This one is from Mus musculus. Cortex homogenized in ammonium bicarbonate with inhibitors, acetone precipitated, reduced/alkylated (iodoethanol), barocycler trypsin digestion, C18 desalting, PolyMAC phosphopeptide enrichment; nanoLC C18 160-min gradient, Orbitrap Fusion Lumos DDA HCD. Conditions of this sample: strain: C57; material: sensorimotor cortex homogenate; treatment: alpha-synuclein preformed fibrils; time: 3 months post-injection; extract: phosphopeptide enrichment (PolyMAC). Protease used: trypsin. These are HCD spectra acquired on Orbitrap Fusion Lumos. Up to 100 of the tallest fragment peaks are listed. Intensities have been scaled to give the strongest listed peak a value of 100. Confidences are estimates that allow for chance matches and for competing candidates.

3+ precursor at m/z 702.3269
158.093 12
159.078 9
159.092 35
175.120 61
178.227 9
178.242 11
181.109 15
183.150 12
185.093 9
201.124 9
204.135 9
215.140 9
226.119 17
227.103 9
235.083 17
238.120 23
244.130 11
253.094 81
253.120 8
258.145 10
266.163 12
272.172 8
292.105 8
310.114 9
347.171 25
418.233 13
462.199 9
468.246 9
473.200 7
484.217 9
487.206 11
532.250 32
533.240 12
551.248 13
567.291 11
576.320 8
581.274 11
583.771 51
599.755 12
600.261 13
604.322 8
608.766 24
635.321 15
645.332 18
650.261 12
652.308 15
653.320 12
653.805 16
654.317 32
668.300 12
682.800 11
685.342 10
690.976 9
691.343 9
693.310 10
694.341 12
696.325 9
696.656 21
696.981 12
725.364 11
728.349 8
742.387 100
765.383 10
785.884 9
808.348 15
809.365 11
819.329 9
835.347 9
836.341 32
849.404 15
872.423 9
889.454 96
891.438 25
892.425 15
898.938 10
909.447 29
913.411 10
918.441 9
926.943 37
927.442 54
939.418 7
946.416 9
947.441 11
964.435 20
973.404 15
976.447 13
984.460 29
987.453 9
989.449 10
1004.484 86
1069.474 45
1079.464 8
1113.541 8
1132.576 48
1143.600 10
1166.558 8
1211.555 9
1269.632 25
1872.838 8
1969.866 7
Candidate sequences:
* HN[Deamidated]GPENWHKDFPIANGDR	0.98
Mods: deamidation on N2 | Monoisotopic mass: 2103.9511 Da | Error: +3.7 ppm | Matched intensity: 56% | Backbone bonds with an ion: 13 of 17 | Stretches of unproven order: P4-N6, A14-N15, G16-D17
Peaks accounted for:
y7: 742.387
y8: 889.454
y9: 1004.484
b2: 253.094
y1: 175.120
y16 2+ M+1: 927.442
y10: 1132.576
y16 2+: 926.943
immonium W: 159.092
y5: 532.250
b7: 836.341
y17 2+: 984.460
y3: 347.171
y11: 1269.632
b10 2+: 608.766
precursor-NH3 3+: 696.656
y6: 645.332
b2-H2O: 235.083
b8: 973.404
y11 2+: 635.321
b9 2+: 551.248
b10-H2O 2+ M+1: 600.261
y1-NH3: 158.093
b10-H2O 2+: 599.755
b6: 650.261
int. HK: 266.163
b8 2+: 487.206
y7-NH3: 725.364
int. KD: 244.130
y8-NH3: 872.423
y16-NH3 2+: 918.441
precursor-H2O 3+: 696.325
y9-NH3: 987.453
int. PE: 227.103
b3: 310.114
b3-H2O: 292.105